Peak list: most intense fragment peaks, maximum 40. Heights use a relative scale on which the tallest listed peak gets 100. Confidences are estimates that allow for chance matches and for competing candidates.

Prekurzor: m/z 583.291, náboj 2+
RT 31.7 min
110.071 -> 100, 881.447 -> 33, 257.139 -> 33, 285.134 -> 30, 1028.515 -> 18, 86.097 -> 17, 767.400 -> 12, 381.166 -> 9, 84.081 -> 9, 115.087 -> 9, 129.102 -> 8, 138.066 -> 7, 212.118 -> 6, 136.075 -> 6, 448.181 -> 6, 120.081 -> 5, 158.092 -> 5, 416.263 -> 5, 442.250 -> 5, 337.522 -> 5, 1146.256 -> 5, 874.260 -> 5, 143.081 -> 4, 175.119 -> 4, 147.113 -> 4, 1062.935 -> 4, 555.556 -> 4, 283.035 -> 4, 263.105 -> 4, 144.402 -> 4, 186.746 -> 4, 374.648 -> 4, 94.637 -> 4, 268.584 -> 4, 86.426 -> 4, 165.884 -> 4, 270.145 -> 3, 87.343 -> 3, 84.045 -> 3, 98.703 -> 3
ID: HFNSYTIAGR (99%)
Elemental formula: C52H76N16O15
Explained intensity: 68%
Bonds covered: 5 of 9
From protein: ATP synthase membrane subunit k (atp5md, A0A671UAD0)
Protein's organism: Sparus aurata
Measured neutral mass: 1164.567 Da
Residues the ladder does not order: S4-T6, I7-G9
Explained peaks:
175.119 → y1
416.263 → y4
767.400 → y7
881.447 → y8
1028.515 → y9
285.134 → b2
158.092 → y1-NH3
381.166 → b3-H2O
257.139 → a2
86.097 → imm(L/I)
110.071 → imm(H)
120.081 → imm(F)
136.075 → imm(Y)

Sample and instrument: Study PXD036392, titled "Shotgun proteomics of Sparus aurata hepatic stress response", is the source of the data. Taxon: Sparus aurata. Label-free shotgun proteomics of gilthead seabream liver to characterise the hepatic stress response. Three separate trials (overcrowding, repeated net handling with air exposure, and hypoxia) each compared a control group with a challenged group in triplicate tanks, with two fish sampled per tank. The sample was digested using trypsin. Tandem mass spectra were obtained on Q Exactive.